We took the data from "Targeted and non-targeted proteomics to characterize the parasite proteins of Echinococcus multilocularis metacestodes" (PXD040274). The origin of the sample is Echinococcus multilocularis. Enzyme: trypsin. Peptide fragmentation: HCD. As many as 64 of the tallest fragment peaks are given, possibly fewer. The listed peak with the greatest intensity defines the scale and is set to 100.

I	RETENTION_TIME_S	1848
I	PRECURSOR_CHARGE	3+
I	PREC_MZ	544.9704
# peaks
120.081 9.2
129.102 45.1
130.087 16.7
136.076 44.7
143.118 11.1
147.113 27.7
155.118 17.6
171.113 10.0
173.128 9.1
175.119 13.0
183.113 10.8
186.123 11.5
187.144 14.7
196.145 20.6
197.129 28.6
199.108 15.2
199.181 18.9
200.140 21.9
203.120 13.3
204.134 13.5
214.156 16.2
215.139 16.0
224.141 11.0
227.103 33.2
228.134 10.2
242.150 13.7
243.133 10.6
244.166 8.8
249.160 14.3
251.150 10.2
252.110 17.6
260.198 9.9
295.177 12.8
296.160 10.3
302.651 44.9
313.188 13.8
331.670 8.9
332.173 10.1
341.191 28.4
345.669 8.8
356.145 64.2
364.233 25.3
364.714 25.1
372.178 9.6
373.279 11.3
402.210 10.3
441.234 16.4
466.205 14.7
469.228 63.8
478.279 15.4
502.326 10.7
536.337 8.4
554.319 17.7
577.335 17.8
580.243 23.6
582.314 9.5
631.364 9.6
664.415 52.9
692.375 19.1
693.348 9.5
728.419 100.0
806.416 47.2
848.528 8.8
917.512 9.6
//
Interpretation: LLHNVDNVPEELIK (firm, 99%)
Calculated monoisotopic mass: 1631.8883 Da
Precursor mass error: +0.7 ppm
Explained intensity: 44%
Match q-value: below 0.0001
Protein: Eukaryotic translation initiation factor 3 subunit E (A0A068Y1Y4)
Protein positions: 60-73
Taxon: Echinococcus multilocularis
Neutral mass: 1631.889 Da
Fragment matches:
m/z 129.102: y1-H2O
m/z 130.087: y1-NH3
m/z 147.113: y1
m/z 187.144: y3²⁺
m/z 199.181: a2
m/z 260.198: y2
m/z 356.145: int. PEE
m/z 364.233: b3
m/z 364.714: y6²⁺
m/z 372.178: int. EEL
m/z 373.279: y3
m/z 466.205: int. HNVD
m/z 469.228: int. PEEL
m/z 478.279: b4
m/z 502.326: y4
m/z 582.314: int. PEELI
m/z 631.364: y5
m/z 692.375: b6
m/z 728.419: y6
m/z 806.416: b7